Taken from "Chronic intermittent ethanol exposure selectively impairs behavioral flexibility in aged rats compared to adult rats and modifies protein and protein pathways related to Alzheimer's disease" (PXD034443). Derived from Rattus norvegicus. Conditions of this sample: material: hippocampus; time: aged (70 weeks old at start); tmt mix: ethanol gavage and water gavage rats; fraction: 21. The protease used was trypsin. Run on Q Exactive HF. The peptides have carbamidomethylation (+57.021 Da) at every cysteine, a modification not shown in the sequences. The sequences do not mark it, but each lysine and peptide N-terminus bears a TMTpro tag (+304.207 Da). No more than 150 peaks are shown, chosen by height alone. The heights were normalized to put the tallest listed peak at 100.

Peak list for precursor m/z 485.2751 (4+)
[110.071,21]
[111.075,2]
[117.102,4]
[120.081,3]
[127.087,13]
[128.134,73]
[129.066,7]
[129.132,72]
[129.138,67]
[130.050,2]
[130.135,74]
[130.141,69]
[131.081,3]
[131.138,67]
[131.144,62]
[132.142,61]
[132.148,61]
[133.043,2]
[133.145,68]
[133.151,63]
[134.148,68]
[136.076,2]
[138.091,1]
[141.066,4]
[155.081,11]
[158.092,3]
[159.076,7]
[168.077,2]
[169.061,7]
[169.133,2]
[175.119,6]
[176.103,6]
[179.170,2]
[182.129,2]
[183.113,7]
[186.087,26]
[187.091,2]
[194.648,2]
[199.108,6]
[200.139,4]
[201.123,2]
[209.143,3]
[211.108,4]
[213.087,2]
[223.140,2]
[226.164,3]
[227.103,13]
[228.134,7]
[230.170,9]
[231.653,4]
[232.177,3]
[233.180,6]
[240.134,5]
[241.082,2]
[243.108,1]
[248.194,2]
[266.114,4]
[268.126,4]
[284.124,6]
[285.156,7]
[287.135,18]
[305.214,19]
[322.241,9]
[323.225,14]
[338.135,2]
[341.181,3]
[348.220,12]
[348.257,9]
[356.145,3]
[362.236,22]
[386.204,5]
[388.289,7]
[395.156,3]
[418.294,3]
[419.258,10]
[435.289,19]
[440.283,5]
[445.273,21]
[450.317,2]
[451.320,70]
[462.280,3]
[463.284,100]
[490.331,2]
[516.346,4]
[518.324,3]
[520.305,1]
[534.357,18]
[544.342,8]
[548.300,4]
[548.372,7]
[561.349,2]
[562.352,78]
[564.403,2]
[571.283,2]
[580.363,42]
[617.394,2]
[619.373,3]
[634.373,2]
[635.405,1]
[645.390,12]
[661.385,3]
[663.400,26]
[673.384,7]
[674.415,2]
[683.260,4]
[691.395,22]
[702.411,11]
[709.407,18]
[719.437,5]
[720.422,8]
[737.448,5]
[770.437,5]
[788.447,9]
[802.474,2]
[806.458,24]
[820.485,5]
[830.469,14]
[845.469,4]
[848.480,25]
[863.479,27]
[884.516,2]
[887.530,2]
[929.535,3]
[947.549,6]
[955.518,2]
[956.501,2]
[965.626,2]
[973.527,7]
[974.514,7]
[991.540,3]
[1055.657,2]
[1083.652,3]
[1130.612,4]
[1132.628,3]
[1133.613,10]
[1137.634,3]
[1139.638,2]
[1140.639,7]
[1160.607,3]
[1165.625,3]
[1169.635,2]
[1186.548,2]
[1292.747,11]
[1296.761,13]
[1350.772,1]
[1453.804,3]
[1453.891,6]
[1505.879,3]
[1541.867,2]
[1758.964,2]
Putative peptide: GTVTGQVQGPEEK (prob. 99%)
Modifications: only the fixed ones; Chemical formula: C71[13C]14H142N18[15N]4O28; Monoisotopic mass: 1937.0715 Da; Precursor mass error: -0.1 ppm; Explained intensity: 82%; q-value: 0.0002; Protein: Acylphosphatase-2 (Acyp2, P35745); Residues: 44-56; Protein's organism: Rattus norvegicus
Assignments:
- int GP-CO, 127.09
- tag reporter, 128.13
- tag reporter, 129.13
- tag reporter, 129.14
- tag reporter, 130.14
- tag reporter, 130.14
- int TG-CO, 131.08
- tag reporter, 131.14
- tag reporter, 131.14
- tag reporter, 132.14
- tag reporter, 132.15
- tag reporter, 133.15
- tag reporter, 133.15
- tag reporter, 134.15
- int TG-H2O, 141.07
- int GP, 155.08
- int GQ-CO, 158.09
- int TG, 159.08
- int TV-H2O, 183.11
- int GQ, 186.09
- int GQ iso1, 187.09
- int PE-CO, 199.11
- int QV-CO, 200.14
- int TV, 201.12
- y1^2, 226.16
- int PE, 227.10
- int QV, 228.13
- int GPE-H2O, 266.11
- int GPE, 284.12
- int GQV, 285.16
- int TGQ, 287.14
- tag ion, 305.21
- int PEE-H2O, 338.14
- int PEE, 356.15
- b1, 362.24
- int VTGQ, 386.20
- a2, 435.29
- b2-H2O, 445.27
- y1, 451.32
- b2, 463.28
- a3, 534.36
- b3-H2O, 544.34
- b3, 562.35
- y2, 580.36
- a4, 635.41
- b4-H2O, 645.39
- b4, 663.40
- y3-H2O, 691.40
- b5-H2O, 702.41
- y3, 709.41
- b5, 720.42
- y4-H2O, 788.45
- y4, 806.46
- a6, 820.49
- b6-H2O, 830.47
- y5-H2O, 845.47
- b6, 848.48
- y5, 863.48
- b7-H2O, 929.54
- b7, 947.55
- y6-H2O, 973.53
- y6-NH3, 974.51
- y6, 991.54
- b9, 1132.63